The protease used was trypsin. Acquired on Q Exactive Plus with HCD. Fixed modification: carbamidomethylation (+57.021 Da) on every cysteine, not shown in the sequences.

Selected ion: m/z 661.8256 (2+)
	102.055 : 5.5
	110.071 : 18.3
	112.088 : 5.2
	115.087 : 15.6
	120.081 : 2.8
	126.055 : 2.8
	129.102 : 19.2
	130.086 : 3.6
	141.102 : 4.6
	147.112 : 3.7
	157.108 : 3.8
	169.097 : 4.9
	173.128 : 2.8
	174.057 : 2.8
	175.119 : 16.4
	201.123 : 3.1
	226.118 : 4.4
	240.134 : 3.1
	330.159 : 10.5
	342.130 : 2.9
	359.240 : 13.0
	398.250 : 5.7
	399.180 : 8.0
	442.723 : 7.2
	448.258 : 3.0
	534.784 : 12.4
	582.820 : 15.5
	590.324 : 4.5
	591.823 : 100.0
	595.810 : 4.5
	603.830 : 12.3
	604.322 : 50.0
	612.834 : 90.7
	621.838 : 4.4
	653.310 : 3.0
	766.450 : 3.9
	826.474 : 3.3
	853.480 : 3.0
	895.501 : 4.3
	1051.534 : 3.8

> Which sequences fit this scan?
[Acetyl]-MRS[Phospho]PVRDLAR
Est. probability: 99%
Competing matches: none in contention

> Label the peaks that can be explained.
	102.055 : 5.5 [unknown]
	110.071 : 18.3 [unknown]
	112.088 : 5.2 [R-NH3 immonium]
	115.087 : 15.6 [unknown]
	120.081 : 2.8 [unknown]
	126.055 : 2.8 [unknown]
	129.102 : 19.2 [unknown]
	130.086 : 3.6 [unknown]
	141.102 : 4.6 [unknown]
	147.112 : 3.7 [unknown]
	157.108 : 3.8 [y1-H2O]
	169.097 : 4.9 [unknown]
	173.128 : 2.8 [unknown]
	174.057 : 2.8 [b1]
	175.119 : 16.4 [y1]
	201.123 : 3.1 [unknown]
	226.118 : 4.4 [unknown]
	240.134 : 3.1 [unknown]
	330.159 : 10.5 [b2]
	342.130 : 2.9 [unknown]
	359.240 : 13.0 [y3]
	398.250 : 5.7 [unknown]
	399.180 : 8.0 [b3-H3PO4]
	442.723 : 7.2 [unknown]
	448.258 : 3.0 [y8-H3PO4 2+]
	534.784 : 12.4 [unknown]
	582.820 : 15.5 [unknown]
	590.324 : 4.5 [unknown]
	591.823 : 100.0 [unknown]
	595.810 : 4.5 [unknown]
	603.830 : 12.3 [unknown]
	604.322 : 50.0 [unknown]
	612.834 : 90.7 [precursor-H3PO4 2+]
	621.838 : 4.4 [unknown]
	653.310 : 3.0 [precursor-NH3 2+]
	766.450 : 3.9 [unknown]
	826.474 : 3.3 [unknown]
	853.480 : 3.0 [unknown]
	895.501 : 4.3 [unknown]
	1051.534 : 3.8 [unknown]

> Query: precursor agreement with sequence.
The computed m/z is 661.8236; the error is therefore +3.1 ppm.

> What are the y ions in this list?
y1 and y3.

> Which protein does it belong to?
Sialin (SLC17A5, Q9NRA2), residues 1 to 10.

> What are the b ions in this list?
b1 and b2.